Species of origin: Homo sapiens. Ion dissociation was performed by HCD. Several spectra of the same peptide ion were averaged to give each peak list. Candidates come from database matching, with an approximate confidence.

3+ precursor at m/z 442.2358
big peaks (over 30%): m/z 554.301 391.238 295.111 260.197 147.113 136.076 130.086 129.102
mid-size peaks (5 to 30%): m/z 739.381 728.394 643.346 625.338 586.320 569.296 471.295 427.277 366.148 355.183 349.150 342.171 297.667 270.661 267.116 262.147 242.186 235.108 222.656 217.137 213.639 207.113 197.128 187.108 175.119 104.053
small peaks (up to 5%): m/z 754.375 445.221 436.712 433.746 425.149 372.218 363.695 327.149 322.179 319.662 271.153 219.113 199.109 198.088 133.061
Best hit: KKDVDNAYMIK (confident)
Modifications: none
Chemical formula: C58H97N15O18S
Share of listed intensity explained: 80%
Protein: Keratin, type II cytoskeletal 2 epidermal (KRT2, P35908)
Interpreted peaks:
mz,ion
147.113,y1+
260.197,y2+
391.238,y3+
554.301,y4+
625.338,y5+
739.381,y6+
129.102,b2++
471.295,b4+
586.320,b5+
130.086,y1-NH3+
242.186,y2-H2O+
569.296,b5-NH3+
342.171,b6-NH3++
754.375,b7-NH3+
207.113,internal AY-CO
235.108,internal AY
267.116,internal YM-CO
295.111,internal YM
349.150,internal NAY
366.148,internal AYM
104.053,Imm-M
136.076,Imm-Y